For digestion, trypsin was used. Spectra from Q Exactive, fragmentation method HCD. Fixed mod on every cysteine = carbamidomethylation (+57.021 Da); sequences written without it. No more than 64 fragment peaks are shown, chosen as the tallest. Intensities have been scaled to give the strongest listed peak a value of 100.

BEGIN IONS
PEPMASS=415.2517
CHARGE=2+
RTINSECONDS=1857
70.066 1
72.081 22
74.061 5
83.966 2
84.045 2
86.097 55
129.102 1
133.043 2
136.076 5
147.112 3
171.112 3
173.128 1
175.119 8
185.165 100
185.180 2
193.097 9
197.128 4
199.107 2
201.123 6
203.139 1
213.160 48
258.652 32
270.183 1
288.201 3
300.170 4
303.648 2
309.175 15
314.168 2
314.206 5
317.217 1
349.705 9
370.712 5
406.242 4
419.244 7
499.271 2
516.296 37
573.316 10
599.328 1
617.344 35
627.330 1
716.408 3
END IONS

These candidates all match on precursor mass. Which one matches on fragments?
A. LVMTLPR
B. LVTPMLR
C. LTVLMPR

B, which is LVTPMLR.

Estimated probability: 0.99
Ion assignments:
  70.066 P immonium
  72.081 V immonium
  74.061 T immonium
  86.097 L/I immonium
  171.112 int TP-CO
  173.128 int VT-CO
  175.119 y1
  185.165 a2
  199.107 int TP
  201.123 int VT
  213.160 b2
  258.652 y4^2+
  288.201 y2
  300.170 y5-H2O^2+
  309.175 y5^2+
  314.206 b3
  349.705 y6-H2O^2+
  406.242 prec-H2O^2+
  419.244 y3
  499.271 y4-NH3
  516.296 y4
  599.328 y5-H2O
  617.344 y5
  716.408 y6